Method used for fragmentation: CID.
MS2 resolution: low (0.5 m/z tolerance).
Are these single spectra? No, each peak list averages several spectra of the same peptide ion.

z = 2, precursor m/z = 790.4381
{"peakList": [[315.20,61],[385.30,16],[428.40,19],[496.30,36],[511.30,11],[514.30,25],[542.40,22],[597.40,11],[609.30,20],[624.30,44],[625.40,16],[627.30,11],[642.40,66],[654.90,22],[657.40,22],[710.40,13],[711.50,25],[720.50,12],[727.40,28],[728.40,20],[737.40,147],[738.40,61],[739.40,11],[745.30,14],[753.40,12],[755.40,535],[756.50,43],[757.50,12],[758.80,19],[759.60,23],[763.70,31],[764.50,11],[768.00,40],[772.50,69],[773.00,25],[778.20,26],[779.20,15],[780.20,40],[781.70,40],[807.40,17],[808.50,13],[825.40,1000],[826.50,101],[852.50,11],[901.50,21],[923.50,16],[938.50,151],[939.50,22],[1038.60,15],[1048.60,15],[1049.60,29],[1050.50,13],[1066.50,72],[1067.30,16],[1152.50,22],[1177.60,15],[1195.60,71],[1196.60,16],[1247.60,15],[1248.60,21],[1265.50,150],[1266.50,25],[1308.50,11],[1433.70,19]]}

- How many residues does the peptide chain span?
  It contains 15 residues.

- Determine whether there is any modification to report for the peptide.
  None to report.

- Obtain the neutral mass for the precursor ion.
  The neutral mass is 1578.862 Da, from (m/z − 1.00728) × 2.

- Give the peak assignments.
  y3+ = 315.20; y5+ = 542.40; y6+ = 657.40; y8+ = 825.40; y9+ = 938.50; y10+ = 1066.50; y11+ = 1195.60; y12++ = 654.90; b5+ = 514.30; b6+ = 642.40; b7+ = 755.40; b8+ = 852.50; b9+ = 923.50; b11+ = 1152.50; b12+ = 1265.50; b14+ = 1433.70; y10-NH3+ = 1049.60; b5-H2O+ = 496.30; b6-H2O+ = 624.30; b7-H2O+ = 737.40; b12-NH3+ = 1248.60; a7+ = 727.40; b7+ isotope = 756.50; y8+ isotope = 826.50; y9+ isotope = 939.50; y10-NH3+ isotope = 1050.50; y10+ isotope = 1067.30; y11+ isotope = 1196.60; b12+ isotope = 1266.50

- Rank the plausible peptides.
  1) SALLEQIPADNLPAK 99%

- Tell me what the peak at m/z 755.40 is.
  m/z 755.40 is assigned as b7+, that is, the first 7 residues (SALLEQI), charge 1+.